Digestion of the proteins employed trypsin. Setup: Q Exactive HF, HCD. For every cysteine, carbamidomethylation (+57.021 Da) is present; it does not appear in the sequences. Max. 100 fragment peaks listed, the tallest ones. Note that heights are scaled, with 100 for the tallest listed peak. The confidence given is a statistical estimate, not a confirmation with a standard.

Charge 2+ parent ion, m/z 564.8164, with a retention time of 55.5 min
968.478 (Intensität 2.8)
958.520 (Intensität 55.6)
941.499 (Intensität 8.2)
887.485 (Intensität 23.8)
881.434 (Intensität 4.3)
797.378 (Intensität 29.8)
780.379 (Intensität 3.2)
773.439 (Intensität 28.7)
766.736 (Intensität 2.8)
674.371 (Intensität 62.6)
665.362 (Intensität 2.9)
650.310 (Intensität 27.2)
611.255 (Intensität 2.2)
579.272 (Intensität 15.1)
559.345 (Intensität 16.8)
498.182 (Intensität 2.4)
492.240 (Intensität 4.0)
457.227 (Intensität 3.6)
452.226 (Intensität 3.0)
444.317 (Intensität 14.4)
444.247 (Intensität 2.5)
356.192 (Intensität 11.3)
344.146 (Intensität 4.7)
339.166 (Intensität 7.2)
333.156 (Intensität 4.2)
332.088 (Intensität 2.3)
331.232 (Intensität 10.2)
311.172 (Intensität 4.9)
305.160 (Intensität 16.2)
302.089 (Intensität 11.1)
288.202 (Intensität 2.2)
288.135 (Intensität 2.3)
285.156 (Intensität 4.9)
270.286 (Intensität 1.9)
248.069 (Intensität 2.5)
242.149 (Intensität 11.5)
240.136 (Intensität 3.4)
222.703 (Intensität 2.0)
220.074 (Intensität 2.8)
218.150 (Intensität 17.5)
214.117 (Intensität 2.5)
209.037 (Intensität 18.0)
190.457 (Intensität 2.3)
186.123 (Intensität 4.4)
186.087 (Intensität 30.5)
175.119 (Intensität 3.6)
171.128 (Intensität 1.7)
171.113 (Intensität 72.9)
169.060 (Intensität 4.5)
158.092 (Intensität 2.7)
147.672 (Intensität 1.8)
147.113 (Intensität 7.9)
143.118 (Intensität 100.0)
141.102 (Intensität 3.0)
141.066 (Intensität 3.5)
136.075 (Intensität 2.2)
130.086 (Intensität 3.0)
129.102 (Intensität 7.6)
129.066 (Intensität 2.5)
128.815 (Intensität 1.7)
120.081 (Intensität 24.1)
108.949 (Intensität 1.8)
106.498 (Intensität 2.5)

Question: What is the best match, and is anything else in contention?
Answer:
- AVANVN[Deamidated]DIIAK [99%]

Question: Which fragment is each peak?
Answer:
mz,ion
129.102,y1-H2O
130.086,y1-NH3
143.118,a2
147.113,y1
158.092,int AN-CO
171.113,b2
186.087,int AN
186.123,int NV-CO
214.117,int NV
218.150,y2
242.149,b3
285.156,int VAN
331.232,y3
339.166,b4-NH3
344.146,int N[Deamidated]DI
356.192,b4
444.247,y8++
444.317,y4
457.227,int N[Deamidated]DII
559.345,y5
674.371,y6
773.439,y7
887.485,y8
941.499,y9-NH3
958.520,y9